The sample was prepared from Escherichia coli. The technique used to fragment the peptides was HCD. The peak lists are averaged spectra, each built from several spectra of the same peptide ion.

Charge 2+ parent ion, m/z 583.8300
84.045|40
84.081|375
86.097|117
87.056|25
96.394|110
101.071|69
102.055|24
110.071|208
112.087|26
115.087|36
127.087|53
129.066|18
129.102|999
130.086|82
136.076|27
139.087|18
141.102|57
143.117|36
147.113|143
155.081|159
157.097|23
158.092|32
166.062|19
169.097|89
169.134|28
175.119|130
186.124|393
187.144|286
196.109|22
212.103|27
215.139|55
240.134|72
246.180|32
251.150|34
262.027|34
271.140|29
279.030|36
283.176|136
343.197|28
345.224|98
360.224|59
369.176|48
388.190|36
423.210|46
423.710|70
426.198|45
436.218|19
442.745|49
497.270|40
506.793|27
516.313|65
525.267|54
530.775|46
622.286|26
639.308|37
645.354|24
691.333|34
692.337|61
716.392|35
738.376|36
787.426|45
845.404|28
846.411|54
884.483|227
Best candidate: PGKPAAEGVNVK (high, 99%)
Elemental formula: C51H87N15O16; Calculated monoisotopic mass: 1165.6455 Da; Share of listed intensity explained: 53%; Protein: Small ribosomal subunit biogenesis GTPase RsgA (rsgA, P39286); Protein's organism: Escherichia coli; Residues whose order the peaks leave open: P1-G2, G8-V9
Assigned peaks:
y1 147.113
y2 246.180
y3 360.224
y5 516.313
y6 645.354
y7 716.392
y8 787.426
y9 884.483
y9²⁺ 442.745
y10²⁺ 506.793
b2 155.081
b3 283.176
y1-H2O 129.102
y1-NH3 130.086
y3-NH3 343.197
a2 127.087
internal PAA 240.134
internal GVN 271.140
internal PAAE 369.176
internal PAAEG 426.198
internal PAAEGV 525.267
Imm-E-H2O 84.045
Imm-K-NH3 84.081
Imm-N 87.056
Imm-E 102.055